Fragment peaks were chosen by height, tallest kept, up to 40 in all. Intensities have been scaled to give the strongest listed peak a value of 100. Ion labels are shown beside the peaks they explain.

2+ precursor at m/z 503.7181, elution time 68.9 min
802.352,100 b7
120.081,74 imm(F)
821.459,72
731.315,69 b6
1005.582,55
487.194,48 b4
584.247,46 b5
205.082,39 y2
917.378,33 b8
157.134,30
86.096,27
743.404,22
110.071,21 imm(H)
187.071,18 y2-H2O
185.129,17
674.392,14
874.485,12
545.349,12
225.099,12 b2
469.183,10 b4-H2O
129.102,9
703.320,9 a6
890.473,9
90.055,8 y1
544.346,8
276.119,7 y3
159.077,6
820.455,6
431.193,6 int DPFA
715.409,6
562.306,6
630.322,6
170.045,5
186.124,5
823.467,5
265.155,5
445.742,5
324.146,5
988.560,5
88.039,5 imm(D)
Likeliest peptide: HSFDPFADA
Reliability: 99%
Modified residues: none
Bonds covered: 6 of 8
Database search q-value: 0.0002
Source protein: Eukaryotic translation initiation factor 1 (EIF1, P41567)
Organism: Homo sapiens
Observed mass: 1005.422 Da
Stretches of unproven order: H1-S2, F3-D4

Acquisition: Sample source (organism): Homo sapiens. Recorded for this sample: run type: fraction series; strain: SK-N-MC expressing HLA-A*02:01; material: cells; health: Ewing sarcoma; treatment: untreated; extract: HLA class I peptides (bb7.2 immunoprecipitation); fraction: 4. No digest: the peptides were measured without adding a protease. MS/MS acquired on Orbitrap Fusion.